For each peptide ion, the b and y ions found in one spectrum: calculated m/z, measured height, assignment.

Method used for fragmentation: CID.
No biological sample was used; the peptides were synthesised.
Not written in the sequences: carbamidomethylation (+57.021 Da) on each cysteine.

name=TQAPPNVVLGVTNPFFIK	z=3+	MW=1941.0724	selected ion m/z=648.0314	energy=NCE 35
(204.136, 2) [y(3)++]  (230.114, 11) [b(2)]  (260.197, 7) [y(2)]  (277.670, 4) [y(4)++]  (301.151, 14) [b(3)]  (383.218, 5) [y(6)++]  (398.203, 7) [b(4)]  (407.265, 21) [y(3)]  (433.742, 9) [y(7)++]  (483.276, 21) [y(8)++]
(511.787, 16) [y(9)++]  (554.334, 7) [y(4)]  (568.329, 51) [y(10)++]  (609.299, 32) [b(6)]  (617.863, 25) [y(11)++]  (667.398, 14) [y(12)++]  (708.367, 47) [b(7)]  (724.419, 5) [y(13)++]  (765.429, 93) [y(6)]  (807.436, 47) [b(8)]
(821.472, 42) [y(15)++]  (856.990, 30) [y(16)++]  (866.477, 96) [y(7)]  (920.520, 21) [b(9)]  (921.020, 7) [y(17)++]  (965.545, 28) [y(8)]  (977.541, 14) [b(10)]  (1022.567, 100) [y(9)]  (1076.610, 14) [b(11)]  (1135.651, 25) [y(10)]
(1291.700, 4) [b(13)]

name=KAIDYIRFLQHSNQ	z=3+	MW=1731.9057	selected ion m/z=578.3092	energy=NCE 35
(261.119, 3) [y(2)]  (296.160, 1) [b(5)++]  (313.223, 2) [b(3)]  (348.151, 3) [y(3)]  (428.250, 6) [b(4)]  (430.753, 2) [b(7)++]  (485.210, 6) [y(4)]  (515.265, 1) [y(8)++]  (560.829, 3) [b(9)++]  (571.807, 3) [y(9)++]
(613.269, 2) [y(5)]  (624.859, 7) [b(10)++]  (653.339, 23) [y(10)++]  (693.388, 22) [b(11)++]  (710.852, 15) [y(11)++]  (736.904, 16) [b(12)++]  (767.394, 22) [y(12)++]  (793.926, 52) [b(13)++]  (802.913, 100) [y(13)++]  (873.421, 1) [y(7)]
(1120.651, 2) [b(9)]

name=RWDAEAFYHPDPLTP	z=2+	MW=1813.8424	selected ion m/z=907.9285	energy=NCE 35
(427.255, 9) [y(4)]  (458.215, 7) [b(3)]  (588.765, 9) [b(9)++]  (639.335, 9) [y(6)]  (643.806, 5) [y(11)++]  (658.294, 7) [b(5)]  (694.805, 73) [b(11)++]  (729.331, 9) [b(6)]  (743.331, 2) [b(12)++]  (776.394, 9) [y(7)]
(799.873, 30) [b(13)++]  (829.878, 2) [y(14)++]  (850.397, 100) [b(14)++]  (876.400, 16) [b(7)]  (939.457, 5) [y(8)]  (1039.463, 27) [b(8)]  (1157.563, 5) [y(10)]  (1176.522, 68) [b(9)]  (1357.642, 7) [y(12)]  (1388.602, 52) [b(11)]

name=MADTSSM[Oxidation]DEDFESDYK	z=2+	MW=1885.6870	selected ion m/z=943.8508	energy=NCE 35
(310.176, 25) [y(2)]  (318.112, 15) [b(3)]  (419.159, 23) [b(4)]  (425.203, 11) [y(3)]  (506.192, 13) [b(5)]  (512.235, 61) [y(4)]  (516.711, 2) [y(8)++]  (593.224, 7) [b(6)]  (641.278, 56) [y(5)]  (647.743, 3) [y(10)++]
(691.259, 5) [y(11)++]  (734.775, 15) [y(12)++]  (740.259, 18) [b(7)]  (785.299, 28) [y(13)++]  (788.346, 56) [y(6)]  (842.812, 33) [y(14)++]  (855.286, 30) [b(8)]  (878.331, 28) [y(15)++]  (903.373, 67) [y(7)]  (984.328, 16) [b(9)]
(1032.416, 36) [y(8)]  (1099.355, 26) [b(10)]  (1147.443, 67) [y(9)]  (1246.424, 26) [b(11)]  (1294.478, 46) [y(10)]  (1375.466, 36) [b(12)]  (1381.510, 100) [y(11)]  (1462.498, 10) [b(13)]  (1468.542, 64) [y(12)]  (1569.590, 25) [y(13)]
(1577.525, 34) [b(14)]  (1684.617, 7) [y(14)]  (1740.589, 10) [b(15)]

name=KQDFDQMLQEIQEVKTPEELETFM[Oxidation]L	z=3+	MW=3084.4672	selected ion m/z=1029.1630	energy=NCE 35
(426.206, 6) [y(3)]  (527.253, 7) [y(4)]  (632.287, 3) [b(10)++]  (634.283, 3) [b(5)]  (656.296, 5) [y(5)]  (677.334, 1) [y(11)++]  (688.829, 3) [b(11)++]  (752.859, 2) [b(12)++]  (762.342, 2) [b(6)]  (769.380, 6) [y(6)]
(791.389, 1) [y(13)++]  (817.380, 11) [b(13)++]  (855.419, 4) [y(14)++]  (866.914, 27) [b(14)++]  (893.382, 6) [b(7)]  (898.423, 6) [y(7)]  (911.961, 2) [y(15)++]  (930.962, 35) [b(15)++]  (976.482, 3) [y(16)++]  (981.485, 67) [b(16)++]
(1006.466, 6) [b(8)]  (1094.533, 14) [b(18)++]  (1097.053, 2) [y(18)++]  (1124.518, 21) [y(9)]  (1134.525, 4) [b(9)]  (1159.054, 27) [b(19)++]  (1215.597, 42) [b(20)++]  (1225.566, 16) [y(10)]  (1226.603, 10) [y(20)++]  (1263.567, 4) [b(10)]
(1280.118, 78) [b(21)++]  (1284.116, 2) [y(21)++]  (1330.642, 42) [b(22)++]  (1353.661, 14) [y(11)]  (1357.651, 1) [y(22)++]  (1376.651, 6) [b(11)]  (1404.176, 100) [b(23)++]  (1415.164, 2) [y(23)++]  (1452.729, 4) [y(12)]  (1477.693, 2) [b(24)++]
(1479.193, 1) [y(24)++]  (1504.710, 2) [b(12)]  (1581.772, 2) [y(13)]  (1633.753, 2) [b(13)]  (1709.830, 1) [y(14)]  (1732.821, 4) [b(14)]